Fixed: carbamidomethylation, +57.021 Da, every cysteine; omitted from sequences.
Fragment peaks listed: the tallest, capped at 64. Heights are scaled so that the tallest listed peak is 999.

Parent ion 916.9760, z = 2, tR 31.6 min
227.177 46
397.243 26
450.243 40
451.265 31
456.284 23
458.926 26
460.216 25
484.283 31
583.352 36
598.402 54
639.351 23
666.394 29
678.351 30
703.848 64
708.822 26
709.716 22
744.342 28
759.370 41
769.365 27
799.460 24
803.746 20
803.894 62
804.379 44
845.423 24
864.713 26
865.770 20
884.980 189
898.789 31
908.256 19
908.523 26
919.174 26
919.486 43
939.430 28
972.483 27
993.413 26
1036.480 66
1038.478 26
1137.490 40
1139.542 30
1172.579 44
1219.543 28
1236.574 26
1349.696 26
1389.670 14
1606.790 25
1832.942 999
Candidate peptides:
  LIAEGLVTQDDIDRM(ox)K - 90%
Mods: oxidation on M15
Chemical formula: C77H133N21O28S
Precursor mass error: +1.4 ppm
Explained intensity: 68%
Backbone bonds with an ion: 7 of 15
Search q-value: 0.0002
Protein's organism: Brucella abortus
Precursor neutral mass: 1831.937 Da
Peak annotations:
227.18	b2
450.24	y3
456.28	a5
484.28	b5
678.35	y5
703.85	y12(2+)
759.37	y13-H2O(2+)
803.89	y14(2+)
884.98	prec-CH4SO(2+)
908.52	b9-NH3
972.48	y8-CH4SO
1036.48	y8
1219.54	y10-NH3
1236.57	y10
1349.70	y11
1389.67	y12-NH3
1606.79	y14
1832.94	prec

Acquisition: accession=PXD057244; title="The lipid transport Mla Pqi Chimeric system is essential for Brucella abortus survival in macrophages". The sample was taken from Brucella abortus. Sample conditions: material: cell lysate; extract: Strep-tag affinity pull-down of MpcA (MagStrep XT beads). The proteins underwent trypsin digestion. For these measurements the instrument was timsTOF Pro.